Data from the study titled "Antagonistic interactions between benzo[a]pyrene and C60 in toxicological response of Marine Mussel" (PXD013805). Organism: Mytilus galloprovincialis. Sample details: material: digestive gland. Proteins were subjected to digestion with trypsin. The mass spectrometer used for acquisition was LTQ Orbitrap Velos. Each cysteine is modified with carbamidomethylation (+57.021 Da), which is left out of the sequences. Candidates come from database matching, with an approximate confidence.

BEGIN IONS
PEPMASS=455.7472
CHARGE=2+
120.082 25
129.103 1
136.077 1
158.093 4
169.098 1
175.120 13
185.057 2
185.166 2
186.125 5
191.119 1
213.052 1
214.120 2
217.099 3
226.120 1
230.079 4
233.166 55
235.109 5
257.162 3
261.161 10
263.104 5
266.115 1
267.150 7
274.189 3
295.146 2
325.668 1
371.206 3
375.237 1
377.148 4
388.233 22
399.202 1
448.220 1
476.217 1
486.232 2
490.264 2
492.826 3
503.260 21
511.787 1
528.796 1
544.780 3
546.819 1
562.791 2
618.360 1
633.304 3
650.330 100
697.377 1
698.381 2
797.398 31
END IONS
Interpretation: LFFDNVR, probability 99%
Theoretical neutral mass: 909.4709 Da | Mass error: +9.9 ppm | Backbone bonds with an ion: 6 of 6 | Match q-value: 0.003
Ion assignments:
| m/z | ion |
|---|---|
| 120.082 | Imm-F |
| 158.093 | y1-NH3 |
| 175.120 | y1 |
| 186.125 | int. NV-CO |
| 214.120 | int. NV |
| 230.079 | int. DN |
| 233.166 | a2 |
| 235.109 | int. FD-CO |
| 257.162 | y2-NH3 |
| 261.161 | b2 |
| 263.104 | int. FD |
| 267.150 | int. FF-CO |
| 274.189 | y2 |
| 295.146 | int. FF |
| 325.668 | y5++ |
| 371.206 | y3-NH3 |
| 377.148 | int. FDN |
| 388.233 | y3 |
| 399.202 | y6++ |
| 476.217 | int. FDNV |
| 486.232 | y4-NH3 |
| 503.260 | y4 |
| 633.304 | y5-NH3 |
| 650.330 | y5 |
| 797.398 | y6 |